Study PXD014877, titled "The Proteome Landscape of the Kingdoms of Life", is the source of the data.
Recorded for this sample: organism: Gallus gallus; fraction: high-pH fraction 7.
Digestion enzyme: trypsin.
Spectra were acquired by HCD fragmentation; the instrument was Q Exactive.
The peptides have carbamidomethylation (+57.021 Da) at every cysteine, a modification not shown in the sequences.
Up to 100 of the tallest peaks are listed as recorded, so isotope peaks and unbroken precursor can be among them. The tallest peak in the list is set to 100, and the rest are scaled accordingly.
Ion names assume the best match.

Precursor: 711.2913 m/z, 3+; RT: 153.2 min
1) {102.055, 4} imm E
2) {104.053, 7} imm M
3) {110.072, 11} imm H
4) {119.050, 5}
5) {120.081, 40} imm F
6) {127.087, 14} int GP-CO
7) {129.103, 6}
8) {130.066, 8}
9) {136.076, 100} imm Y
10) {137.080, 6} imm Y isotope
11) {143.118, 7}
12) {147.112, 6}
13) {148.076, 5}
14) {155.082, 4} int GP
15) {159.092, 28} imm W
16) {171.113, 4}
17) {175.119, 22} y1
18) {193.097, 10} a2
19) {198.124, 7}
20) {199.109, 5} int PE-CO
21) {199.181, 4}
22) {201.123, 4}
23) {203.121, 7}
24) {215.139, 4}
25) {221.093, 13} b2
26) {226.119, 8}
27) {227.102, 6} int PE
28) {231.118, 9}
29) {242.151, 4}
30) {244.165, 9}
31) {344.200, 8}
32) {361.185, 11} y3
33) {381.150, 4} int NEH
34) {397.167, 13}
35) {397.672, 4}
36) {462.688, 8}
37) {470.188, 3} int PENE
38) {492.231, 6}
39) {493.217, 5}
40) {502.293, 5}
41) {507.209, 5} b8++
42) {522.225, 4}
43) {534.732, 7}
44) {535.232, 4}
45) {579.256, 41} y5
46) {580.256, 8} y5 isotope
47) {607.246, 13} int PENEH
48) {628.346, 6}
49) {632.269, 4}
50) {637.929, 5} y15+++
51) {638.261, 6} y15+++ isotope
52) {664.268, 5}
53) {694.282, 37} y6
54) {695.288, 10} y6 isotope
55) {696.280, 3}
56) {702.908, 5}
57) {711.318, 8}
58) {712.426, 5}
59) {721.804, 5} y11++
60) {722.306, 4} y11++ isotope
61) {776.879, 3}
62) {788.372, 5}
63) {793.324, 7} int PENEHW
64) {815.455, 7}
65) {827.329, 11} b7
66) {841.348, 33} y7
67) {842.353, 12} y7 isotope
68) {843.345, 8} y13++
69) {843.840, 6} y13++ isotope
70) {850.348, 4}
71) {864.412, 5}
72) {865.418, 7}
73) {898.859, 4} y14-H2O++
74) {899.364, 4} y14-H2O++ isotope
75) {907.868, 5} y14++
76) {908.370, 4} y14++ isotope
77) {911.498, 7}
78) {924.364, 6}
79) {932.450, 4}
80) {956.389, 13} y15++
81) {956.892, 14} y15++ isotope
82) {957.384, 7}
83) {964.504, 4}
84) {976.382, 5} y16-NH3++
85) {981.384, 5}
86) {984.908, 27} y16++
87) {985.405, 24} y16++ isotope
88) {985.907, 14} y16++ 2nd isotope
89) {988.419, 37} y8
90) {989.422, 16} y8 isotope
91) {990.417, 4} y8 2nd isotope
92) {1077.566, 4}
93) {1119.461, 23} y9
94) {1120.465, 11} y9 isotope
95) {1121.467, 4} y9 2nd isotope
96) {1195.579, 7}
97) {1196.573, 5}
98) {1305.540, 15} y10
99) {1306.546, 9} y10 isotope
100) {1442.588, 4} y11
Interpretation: YGPENEHWMFFDSMADR (0.99)
PTMs: none
Theoretical neutral mass: 2130.8564 Da
Explained intensity: 73%
Bonds covered: 13 of 16
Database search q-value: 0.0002
Source protein: Ubiquitin carboxyl-terminal hydrolase CYLD (LOC420294, A0A8V0Y2H4)
Protein positions: 709-725
Species: Gallus gallus